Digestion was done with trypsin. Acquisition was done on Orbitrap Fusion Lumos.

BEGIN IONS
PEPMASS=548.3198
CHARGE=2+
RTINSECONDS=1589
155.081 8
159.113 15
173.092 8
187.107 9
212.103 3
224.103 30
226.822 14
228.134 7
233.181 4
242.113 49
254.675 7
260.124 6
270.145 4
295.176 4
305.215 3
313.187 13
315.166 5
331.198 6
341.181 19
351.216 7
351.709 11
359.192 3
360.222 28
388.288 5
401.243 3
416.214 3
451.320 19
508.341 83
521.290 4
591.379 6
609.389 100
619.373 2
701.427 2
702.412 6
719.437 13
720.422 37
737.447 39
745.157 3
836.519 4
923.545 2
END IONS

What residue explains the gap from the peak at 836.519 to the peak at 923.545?
The gap comes to 87.026. The residue that fits is serine (S), residue mass 87.032.

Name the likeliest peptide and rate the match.
ATSVQTGK(+304.21)
Assignment confidence: 99%

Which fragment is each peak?
b2-18 = 155.081, int(SV-28) = 159.113, b2 = 173.092, int(SV) = 187.107, int(VQ) = 228.134, b3-18 = 242.113, b3 = 260.124, tag ion = 305.215, int(SVQ) = 315.166, a4 = 331.198, b4-18 = 341.181, b4 = 359.192, y4-18^2 = 360.222, int(TSVQ) = 416.214, y1 = 451.320, y2 = 508.341, y3-18 = 591.379, y3 = 609.389, y4-18 = 719.437, y4-17 = 720.422, y4 = 737.447, y5 = 836.519, y6 = 923.545

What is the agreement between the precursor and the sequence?
The calculated m/z comes out at 548.3201, for an error of -0.5 ppm.

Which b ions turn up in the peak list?
b2, b3 and b4.

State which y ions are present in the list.
y1, y2, y3, y4, y5 and y6.